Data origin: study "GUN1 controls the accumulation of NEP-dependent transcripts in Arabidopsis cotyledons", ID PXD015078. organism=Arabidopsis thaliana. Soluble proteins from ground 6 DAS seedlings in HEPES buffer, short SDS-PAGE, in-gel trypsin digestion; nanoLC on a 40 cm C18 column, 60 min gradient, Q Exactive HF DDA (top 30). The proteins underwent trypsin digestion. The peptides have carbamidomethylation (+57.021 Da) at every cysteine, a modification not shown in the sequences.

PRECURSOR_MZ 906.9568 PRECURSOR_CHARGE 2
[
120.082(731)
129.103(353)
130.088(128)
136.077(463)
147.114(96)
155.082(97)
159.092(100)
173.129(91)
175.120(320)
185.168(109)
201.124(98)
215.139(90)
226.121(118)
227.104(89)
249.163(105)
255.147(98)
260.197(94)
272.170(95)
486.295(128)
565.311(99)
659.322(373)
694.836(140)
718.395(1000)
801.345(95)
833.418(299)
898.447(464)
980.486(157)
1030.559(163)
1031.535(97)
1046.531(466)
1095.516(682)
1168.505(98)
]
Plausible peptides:
1. RVFISDDFDGELFPR, probability 0.90
Modifications: none
Chemical formula: C83H121N21O25
Share of listed intensity explained: 54%
Bonds covered: 6 of 14
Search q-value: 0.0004
Measured neutral mass: 1811.899 Da
Residues the ladder does not order: R1-D6, G10-F13
Annotation:
[
120.082(731) [F immonium]
129.103(353) [unassigned]
130.088(128) [unassigned]
136.077(463) [unassigned]
147.114(96) [unassigned]
155.082(97) [unassigned]
159.092(100) [unassigned]
173.129(91) [internal-IS-CO]
175.120(320) [y1]
185.168(109) [unassigned]
201.124(98) [internal-IS]
215.139(90) [unassigned]
226.121(118) [unassigned]
227.104(89) [unassigned]
249.163(105) [unassigned]
255.147(98) [y2-NH3]
260.197(94) [unassigned]
272.170(95) [y2]
486.295(128) [unassigned]
565.311(99) [unassigned]
659.322(373) [unassigned]
694.836(140) [unassigned]
718.395(1000) [b6]
801.345(95) [unassigned]
833.418(299) [b7]
898.447(464) [prec-NH3++]
980.486(157) [b8]
1030.559(163) [unassigned]
1031.535(97) [unassigned]
1046.531(466) [unassigned]
1095.516(682) [b9]
1168.505(98) [unassigned]
]